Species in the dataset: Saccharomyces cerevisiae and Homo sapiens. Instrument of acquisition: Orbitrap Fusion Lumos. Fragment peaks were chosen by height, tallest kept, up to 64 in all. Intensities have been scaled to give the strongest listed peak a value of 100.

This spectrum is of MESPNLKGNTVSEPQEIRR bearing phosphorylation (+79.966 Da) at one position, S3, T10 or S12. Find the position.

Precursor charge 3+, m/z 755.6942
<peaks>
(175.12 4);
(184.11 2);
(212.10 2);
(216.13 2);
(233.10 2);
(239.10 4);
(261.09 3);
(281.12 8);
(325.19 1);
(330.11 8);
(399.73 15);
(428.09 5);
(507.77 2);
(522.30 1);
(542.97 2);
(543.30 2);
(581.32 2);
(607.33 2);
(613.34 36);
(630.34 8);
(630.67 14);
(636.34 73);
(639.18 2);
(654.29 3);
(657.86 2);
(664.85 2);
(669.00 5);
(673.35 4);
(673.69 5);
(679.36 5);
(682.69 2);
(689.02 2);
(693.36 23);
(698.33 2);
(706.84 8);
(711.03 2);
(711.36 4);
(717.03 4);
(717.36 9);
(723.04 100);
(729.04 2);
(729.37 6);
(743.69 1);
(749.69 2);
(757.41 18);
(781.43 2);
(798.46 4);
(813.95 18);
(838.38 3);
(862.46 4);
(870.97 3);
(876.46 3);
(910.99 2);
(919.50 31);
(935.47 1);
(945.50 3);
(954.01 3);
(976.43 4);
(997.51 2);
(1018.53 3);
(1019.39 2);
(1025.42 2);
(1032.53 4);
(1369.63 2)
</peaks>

Agreement with y12^2 at 693.36, y14^2 at 813.95 and y16^2 at 919.50 is found for S3 but not for T10. A modification at S3 accounts for y12^2 at 693.36, y14^2 at 813.95 and y16^2 at 919.50, whereas one at S12 does not. The modified residue is S3: MES(ph)PNLKGNTVSEPQEIRR.

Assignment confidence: almost certain, 99%
Fragment ions:
723.04,parent-98^3
613.34,y16^3
919.50,y16^2
693.36,y12^2
813.95,y14^2
757.41,y13^2
399.73,y6^2
330.11,b3-98
428.09,b3
669.00,y17^3
862.46,y15-17^2
798.46,y6
175.12,y1
954.01,y17-98^2
261.09,b2
1018.53,y18-98^2
870.97,y15^2
654.29,b6-98
781.43,y6-17
212.10,PN internal
997.51,y8-17
184.11,PN-28 internal
507.77,y8^2
910.99,y16-17^2
233.10,a2
639.18,b5
749.69,parent-18^3
664.85,y11^2
1369.63,b13-98
325.19,PNL internal